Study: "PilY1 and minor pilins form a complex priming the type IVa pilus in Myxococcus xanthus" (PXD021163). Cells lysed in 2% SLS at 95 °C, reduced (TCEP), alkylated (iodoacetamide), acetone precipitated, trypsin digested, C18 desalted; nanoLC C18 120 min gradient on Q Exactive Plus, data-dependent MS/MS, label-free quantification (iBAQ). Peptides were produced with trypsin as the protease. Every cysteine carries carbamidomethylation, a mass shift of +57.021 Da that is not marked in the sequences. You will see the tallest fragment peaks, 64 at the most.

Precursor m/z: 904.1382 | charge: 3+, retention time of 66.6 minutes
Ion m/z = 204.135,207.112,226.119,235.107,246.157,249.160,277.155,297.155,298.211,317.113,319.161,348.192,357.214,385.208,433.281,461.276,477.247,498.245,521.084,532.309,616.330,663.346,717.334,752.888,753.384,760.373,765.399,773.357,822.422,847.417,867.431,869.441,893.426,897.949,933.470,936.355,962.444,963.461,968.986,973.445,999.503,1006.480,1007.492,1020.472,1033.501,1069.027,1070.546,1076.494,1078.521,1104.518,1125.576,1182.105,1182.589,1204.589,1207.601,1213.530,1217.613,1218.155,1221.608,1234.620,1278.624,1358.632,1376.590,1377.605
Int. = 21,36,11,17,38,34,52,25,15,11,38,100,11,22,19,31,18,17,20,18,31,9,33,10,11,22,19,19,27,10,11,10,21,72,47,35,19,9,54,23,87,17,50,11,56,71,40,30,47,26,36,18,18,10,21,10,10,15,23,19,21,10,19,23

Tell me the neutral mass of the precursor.
The value is 2709.393 Da, the product of (m/z − 1.00728) and 3.

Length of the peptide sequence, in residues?
A total of 27 residues.

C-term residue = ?
Arginine (R).

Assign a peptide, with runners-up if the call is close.
LYALLAEAAGSSVSVAHAPGKPGEQMR 99%

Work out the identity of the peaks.
int. YA-CO (207.112); int. APG (226.119); int. YA (235.107); a2 (249.160); b2 (277.155); int. ALL (298.211); b3 (348.192); int. VSVA (357.214); int. LAEA (385.208); a4 (433.281); b4 (461.276); y6 (717.334); y17 2+ (869.441); y18 2+ (897.949); y19 2+ (933.470); y20 2+ (968.986); y9 (999.503); y21 2+ (1033.501); y22 2+ (1069.027); y10 (1070.546); y23 2+ (1125.576); y24 2+ (1182.105); y11 (1207.601); y12 (1278.624)